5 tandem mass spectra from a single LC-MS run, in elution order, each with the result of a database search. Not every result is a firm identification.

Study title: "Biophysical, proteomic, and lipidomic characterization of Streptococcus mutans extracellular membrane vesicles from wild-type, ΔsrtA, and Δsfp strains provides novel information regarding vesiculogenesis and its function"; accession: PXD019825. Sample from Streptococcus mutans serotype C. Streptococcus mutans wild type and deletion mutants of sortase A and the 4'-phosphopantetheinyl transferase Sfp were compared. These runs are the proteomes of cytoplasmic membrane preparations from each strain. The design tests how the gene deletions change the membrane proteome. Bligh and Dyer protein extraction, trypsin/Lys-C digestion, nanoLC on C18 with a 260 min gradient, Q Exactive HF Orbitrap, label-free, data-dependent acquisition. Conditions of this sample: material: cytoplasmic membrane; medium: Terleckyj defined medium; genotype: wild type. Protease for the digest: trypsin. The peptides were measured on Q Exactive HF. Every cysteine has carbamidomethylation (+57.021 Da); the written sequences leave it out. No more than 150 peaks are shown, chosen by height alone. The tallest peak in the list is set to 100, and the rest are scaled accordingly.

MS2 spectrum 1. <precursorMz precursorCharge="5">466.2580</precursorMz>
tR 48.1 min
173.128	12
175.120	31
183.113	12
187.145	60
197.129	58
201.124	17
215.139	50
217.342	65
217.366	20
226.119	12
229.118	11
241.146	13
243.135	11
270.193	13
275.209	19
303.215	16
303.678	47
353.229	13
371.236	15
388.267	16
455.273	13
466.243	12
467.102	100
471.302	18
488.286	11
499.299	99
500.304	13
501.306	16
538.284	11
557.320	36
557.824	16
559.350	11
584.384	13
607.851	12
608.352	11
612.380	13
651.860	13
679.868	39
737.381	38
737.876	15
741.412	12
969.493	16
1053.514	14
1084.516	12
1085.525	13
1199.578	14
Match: RITQIEIDGSIRPITEDDKK
Estimated confidence: 90%
Mass error: +1.9 ppm
Bond coverage: 8 of 19
Protein: P-type Ca(2+) transporter (IGS65_004415, A0AAX1K4V7)
Residues: 455-474
Organism: Streptococcus mutans
Observed mass: 2326.254 Da
Ion assignments: 241.146 (b4-H2O(2+)); 270.193 (b2); 275.209 (y2); 353.229 (b3-H2O); 371.236 (b3); 471.302 (a4); 499.299 (b4); 500.304 (b4 isotope); 584.384 (a5); 607.851 (y10(2+)); 608.352 (y10(2+) isotope); 612.380 (b5); 679.868 (y12(2+)); 737.381 (y13(2+))

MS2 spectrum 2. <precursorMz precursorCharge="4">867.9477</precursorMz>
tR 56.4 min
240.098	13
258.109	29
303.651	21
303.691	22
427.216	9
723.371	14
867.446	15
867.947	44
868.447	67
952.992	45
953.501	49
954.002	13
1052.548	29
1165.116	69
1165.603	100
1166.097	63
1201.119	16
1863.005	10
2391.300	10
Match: EQPTVEAAATAAPQAQPQTVEQVTHPAAVDTRR
Estimated confidence: 60%
Observed mass: 3467.762 Da
Ion assignments: 240.098 (b2-H2O); 258.109 (b2); 427.216 (internal PTVE); 867.947 (precursor(4+)); 952.992 (y17(2+)); 953.501 (y17(2+) isotope); 954.002 (y17(2+) 2nd isotope); 1052.548 (y19(2+)); 1165.116 (y21(2+))

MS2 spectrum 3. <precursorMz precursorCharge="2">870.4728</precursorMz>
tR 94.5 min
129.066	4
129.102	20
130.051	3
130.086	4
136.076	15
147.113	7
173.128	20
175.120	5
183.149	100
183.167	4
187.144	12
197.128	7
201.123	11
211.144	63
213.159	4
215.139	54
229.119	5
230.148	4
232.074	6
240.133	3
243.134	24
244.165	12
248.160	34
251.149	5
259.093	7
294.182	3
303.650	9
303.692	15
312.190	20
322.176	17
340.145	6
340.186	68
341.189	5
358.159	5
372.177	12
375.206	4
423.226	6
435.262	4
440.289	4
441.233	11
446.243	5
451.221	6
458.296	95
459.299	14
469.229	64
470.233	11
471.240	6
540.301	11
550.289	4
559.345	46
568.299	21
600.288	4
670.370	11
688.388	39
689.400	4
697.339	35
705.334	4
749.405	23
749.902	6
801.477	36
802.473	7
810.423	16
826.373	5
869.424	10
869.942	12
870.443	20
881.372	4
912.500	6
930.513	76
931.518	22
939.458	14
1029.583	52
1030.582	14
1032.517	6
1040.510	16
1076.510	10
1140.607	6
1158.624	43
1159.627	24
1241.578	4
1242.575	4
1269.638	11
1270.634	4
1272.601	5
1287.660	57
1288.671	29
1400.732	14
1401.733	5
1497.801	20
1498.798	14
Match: ELPLEEVEIETPITK
Estimated confidence: 99%
Mass error: +4.0 ppm
Bond coverage: 12 of 14
Protein: Uracil phosphoribosyltransferase (upp, Q8DST6)
Residues: 47-61
Organism: Streptococcus mutans
Observed mass: 1738.931 Da
Ion assignments: 129.102 (y1-H2O); 130.086 (y1-NH3); 147.113 (y1); 183.149 (internal LP-CO); 201.123 (internal EV-CO); 211.144 (internal LP); 215.139 (a2); 229.119 (internal EV); 230.148 (y2-H2O); 243.134 (b2); 248.160 (y2); 259.093 (internal EE); 312.190 (a3); 322.176 (b3-H2O); 340.186 (b3); 341.189 (b3 isotope); 358.159 (internal EEV); 372.177 (internal LEE); 435.262 (b4-H2O); 440.289 (y4-H2O); 441.233 (internal IETP); 458.296 (y4); 459.299 (y4 isotope); 469.229 (internal PLEE); 470.233 (internal PLEE isotope); 471.240 (internal PLEE 2nd isotope); 559.345 (y5); 568.299 (internal PLEEV); 670.370 (y6-H2O); 688.388 (y6); 697.339 (internal PLEEVE); 749.405 (y13(2+)); 749.902 (y13(2+) isotope); 801.477 (y7); 802.473 (y7 isotope); 810.423 (b7); 912.500 (y8-H2O); 930.513 (y8); 931.518 (y8 isotope); 939.458 (b8); 1029.583 (y9); 1030.582 (y9 isotope); 1140.607 (y10-H2O); 1158.624 (y10); 1159.627 (y10 isotope); 1287.660 (y11); 1288.671 (y11 isotope); 1497.801 (y13); 1498.798 (y13 isotope)

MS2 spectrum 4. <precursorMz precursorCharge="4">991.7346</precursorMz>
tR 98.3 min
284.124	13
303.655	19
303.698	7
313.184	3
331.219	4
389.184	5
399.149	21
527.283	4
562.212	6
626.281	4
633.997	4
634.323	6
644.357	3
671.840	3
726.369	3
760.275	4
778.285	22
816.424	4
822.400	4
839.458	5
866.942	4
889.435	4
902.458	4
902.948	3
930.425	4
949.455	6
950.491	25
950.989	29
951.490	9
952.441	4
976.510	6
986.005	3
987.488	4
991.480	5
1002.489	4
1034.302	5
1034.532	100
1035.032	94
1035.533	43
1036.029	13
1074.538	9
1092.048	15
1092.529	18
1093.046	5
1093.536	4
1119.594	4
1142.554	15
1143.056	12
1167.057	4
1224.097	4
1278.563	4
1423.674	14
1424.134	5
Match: GSVTSIQAIYVPADDYTDPAPATAFAHLDSTTNLERR
Estimated confidence: 90%
Mass error: -4.9 ppm
Bond coverage: 9 of 36
Protein: ATP synthase subunit beta (atpD, P95789)
Residues: 295-331
Organism: Streptococcus mutans
Observed mass: 3962.909 Da
Ion assignments: 284.124 (internal PAD); 313.184 (internal IQA); 331.219 (y2); 399.149 (internal PADD); 527.283 (b6-H2O); 562.212 (internal PADDY); 633.997 (y17(3+)); 726.369 (b8-H2O); 839.458 (b9-H2O); 950.491 (y17(2+)); 950.989 (y17(2+) isotope); 951.490 (y17(2+) 2nd isotope); 976.510 (y8); 986.005 (y18(2+)); 987.488 (precursor-NH3(4+)); 1034.532 (y19(2+)); 1035.032 (y19(2+) isotope); 1035.533 (y19(2+) 2nd isotope); 1036.029 (y19(2+) 3rd isotope); 1074.538 (y9-NH3); 1092.048 (y20(2+)); 1119.594 (b11); 1142.554 (y21(2+)); 1143.056 (y21(2+) isotope); 1224.097 (y22(2+))

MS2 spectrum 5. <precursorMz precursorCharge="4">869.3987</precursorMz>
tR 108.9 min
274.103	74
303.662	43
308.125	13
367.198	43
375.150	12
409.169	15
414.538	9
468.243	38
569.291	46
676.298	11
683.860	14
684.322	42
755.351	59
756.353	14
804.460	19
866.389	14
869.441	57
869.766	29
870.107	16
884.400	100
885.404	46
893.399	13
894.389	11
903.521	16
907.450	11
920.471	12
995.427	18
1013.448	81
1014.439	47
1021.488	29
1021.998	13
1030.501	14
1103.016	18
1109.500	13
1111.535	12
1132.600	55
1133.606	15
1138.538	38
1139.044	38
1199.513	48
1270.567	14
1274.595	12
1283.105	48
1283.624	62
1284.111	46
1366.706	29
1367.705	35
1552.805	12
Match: SEGYSEGTVPLHTLRADIDYAWEEADTTYGK
Estimated confidence: 90%
Mass error: -7.0 ppm
Bond coverage: 14 of 30
Protein: Small ribosomal subunit protein uS3 (rpsC, P59186)
Residues: 164-194
Organism: Streptococcus mutans
Observed mass: 3473.566 Da
Ion assignments: 274.103 (b3); 308.125 (internal GYS); 367.198 (y3); 375.150 (internal SEGT); 468.243 (y4); 569.291 (y5); 684.322 (y6); 755.351 (y7); 756.353 (y7 isotope); 866.389 (y8-H2O); 884.400 (y8); 885.404 (y8 isotope); 907.450 (b17(2+)); 995.427 (y9-H2O); 1013.448 (y9); 1021.488 (b19(2+)); 1021.998 (b19(2+) isotope); 1103.016 (b20(2+)); 1109.500 (y19(2+)); 1138.538 (b21(2+)); 1139.044 (b21(2+) isotope); 1199.513 (y10); 1270.567 (y11); 1274.595 (y22-NH3(2+)); 1283.105 (y22(2+))